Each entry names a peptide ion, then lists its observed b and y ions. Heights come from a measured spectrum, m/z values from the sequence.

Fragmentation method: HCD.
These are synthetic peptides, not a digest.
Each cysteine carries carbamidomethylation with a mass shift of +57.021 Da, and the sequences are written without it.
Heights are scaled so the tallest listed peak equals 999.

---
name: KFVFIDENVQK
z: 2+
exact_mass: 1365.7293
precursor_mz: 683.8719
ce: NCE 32
peakList:
- [147.113, 285, "y1"]
- [275.171, 346, "y2"]
- [276.171, 423, "b2"]
- [374.240, 201, "y3"]
- [375.239, 519, "b3"]
- [440.234, 9, "b7^2"]
- [488.283, 275, "y4"]
- [496.756, 10, "y8^2"]
- [497.256, 20, "b8^2"]
- [522.307, 236, "b4"]
- [546.790, 29, "b9^2"]
- [617.325, 376, "y5"]
- [635.392, 214, "b5"]
- [732.352, 577, "y6"]
- [750.419, 135, "b6"]
- [845.436, 546, "y7"]
- [879.461, 119, "b7"]
- [992.505, 999, "y8"]
- [993.504, 682, "b8"]
- [1091.573, 868, "y9"]
- [1092.572, 618, "b9"]
- [1220.631, 60, "b10"]
- [1238.642, 446, "y10"]

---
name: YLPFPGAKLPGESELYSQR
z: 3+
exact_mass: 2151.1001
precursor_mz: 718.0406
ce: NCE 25
peakList:
- [175.119, 6, "y1"]
- [277.155, 157, "b2"]
- [303.178, 4, "y2"]
- [333.682, 6, "y5^2"]
- [374.207, 30, "b3"]
- [390.210, 30, "y3"]
- [441.719, 5, "y7^2"]
- [494.287, 7, "b9^2"]
- [521.276, 17, "b4"]
- [553.273, 58, "y4"]
- [583.278, 51, "y10^2"]
- [618.329, 3, "b5"]
- [639.820, 11, "y11^2"]
- [666.357, 39, "y5"]
- [675.350, 3, "b6"]
- [703.867, 7, "y12^2"]
- [739.386, 8, "y13^2"]
- [743.882, 9, "b14^2"]
- [746.387, 3, "b7"]
- [767.897, 28, "y14^2"]
- [795.400, 14, "y6"]
- [800.424, 5, "b15^2"]
- [816.423, 999, "y15^2"]
- [881.956, 3, "b16^2"]
- [882.432, 23, "y7"]
- [889.957, 55, "y16^2"]
- [938.484, 424, "y17^2"]
- [987.566, 9, "b9"]
- [1068.496, 9, "y9"]
- [1165.548, 86, "y10"]
- [1278.632, 15, "y11"]
- [1406.727, 3, "y12"]

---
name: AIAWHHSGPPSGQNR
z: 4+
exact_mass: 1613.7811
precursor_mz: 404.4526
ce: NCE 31
peakList:
- [175.119, 270, "y1"]
- [185.128, 470, "b2"]
- [256.166, 39, "b3"]
- [289.162, 438, "y2"]
- [400.197, 252, "b12^3"]
- [417.220, 357, "y3"]
- [430.712, 994, "b8^2"]
- [474.242, 999, "y4"]
- [479.238, 368, "b9^2"]
- [518.750, 135, "y10^2"]
- [561.274, 618, "y5"]
- [658.327, 612, "y6"]
- [860.416, 137, "b8"]
- [899.433, 47, "y9"]

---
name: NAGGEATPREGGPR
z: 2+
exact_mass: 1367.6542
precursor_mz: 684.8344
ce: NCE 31
peakList:
- [175.119, 261, "y1"]
- [186.087, 367, "b2"]
- [243.109, 105, "b3"]
- [300.130, 131, "b4"]
- [384.709, 153, "y7^2"]
- [386.215, 940, "y4"]
- [435.233, 172, "y8^2"]
- [470.752, 999, "y9^2"]
- [515.257, 161, "y5"]
- [563.784, 127, "y11^2"]
- [592.294, 325, "y12^2"]
- [627.813, 313, "y13^2"]
- [768.411, 152, "y7"]
- [854.411, 123, "b9"]
- [983.454, 852, "b10"]
- [1183.581, 152, "y12"]
- [1194.550, 143, "b13"]

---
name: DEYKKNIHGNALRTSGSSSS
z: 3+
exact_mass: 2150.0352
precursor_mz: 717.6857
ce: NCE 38
peakList:
- [106.050, 528, "y1"]
- [193.082, 698, "y2"]
- [245.077, 920, "b2"]
- [280.114, 46, "y3"]
- [408.140, 97, "b3"]
- [514.762, 295, "b8^2"]
- [543.272, 103, "b9^2"]
- [600.294, 59, "b10^2"]
- [630.800, 335, "y13^2"]
- [635.812, 53, "b11^2"]
- [664.330, 124, "b5"]
- [687.342, 40, "y14^2"]
- [692.354, 78, "b12^2"]
- [744.363, 96, "y15^2"]
- [768.348, 125, "y8"]
- [778.373, 136, "b6"]
- [808.411, 318, "y16^2"]
- [864.445, 75, "b15^2"]
- [872.458, 235, "y17^2"]
- [881.432, 211, "y9"]
- [891.457, 151, "b7"]
- [892.956, 95, "b16^2"]
- [936.472, 156, "b17^2"]
- [952.469, 199, "y10"]
- [953.990, 157, "y18^2"]
- [979.988, 104, "b18^2"]
- [1018.511, 62, "y19^2"]
- [1066.512, 257, "y11"]
- [1123.534, 999, "y12"]
- [1260.593, 232, "y13"]

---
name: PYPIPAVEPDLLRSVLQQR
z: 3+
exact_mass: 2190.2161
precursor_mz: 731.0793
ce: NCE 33
peakList:
- [175.119, 26, "y1"]
- [261.123, 306, "b2"]
- [303.178, 4, "y2"]
- [358.176, 121, "b3"]
- [431.236, 3, "y3"]
- [471.260, 48, "b4"]
- [544.320, 5, "y4"]
- [556.849, 80, "y9^2"]
- [568.313, 5, "b5"]
- [643.389, 2, "y5"]
- [662.888, 139, "y11^2"]
- [727.410, 45, "y12^2"]
- [730.421, 8, "y6"]
- [731.409, 19, "b13^2"]
- [776.944, 87, "y13^2"]
- [812.462, 74, "y14^2"]
- [860.989, 999, "y15^2"]
- [917.531, 45, "y16^2"]
- [966.057, 436, "y17^2"]
- [1047.589, 15, "y18^2"]
- [1112.690, 9, "y9"]
- [1324.770, 3, "y11"]

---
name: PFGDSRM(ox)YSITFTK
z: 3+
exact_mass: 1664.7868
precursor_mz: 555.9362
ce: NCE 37
peakList:
- [147.113, 783, "y1"]
- [245.128, 239, "b2"]
- [248.160, 999, "y2"]
- [302.150, 60, "b3"]
- [330.659, 25, "b6^2"]
- [395.229, 362, "y3"]
- [404.176, 30, "b7^2"]
- [417.177, 164, "b4"]
- [485.708, 53, "b8^2"]
- [496.277, 276, "y4"]
- [529.224, 192, "b9^2"]
- [585.766, 26, "b10^2"]
- [625.316, 218, "y10^2"]
- [636.290, 31, "b11^2"]
- [660.310, 20, "b6"]
- [682.829, 18, "y11^2"]
- [696.393, 68, "y6"]
- [711.340, 124, "y12^2"]
- [784.874, 137, "y13^2"]
- [807.345, 10, "b7"]
- [859.456, 61, "y7"]
- [970.409, 19, "b8"]
- [1006.491, 10, "y8"]
- [1057.441, 45, "b9"]
- [1170.525, 22, "b10"]
- [1271.573, 13, "b11"]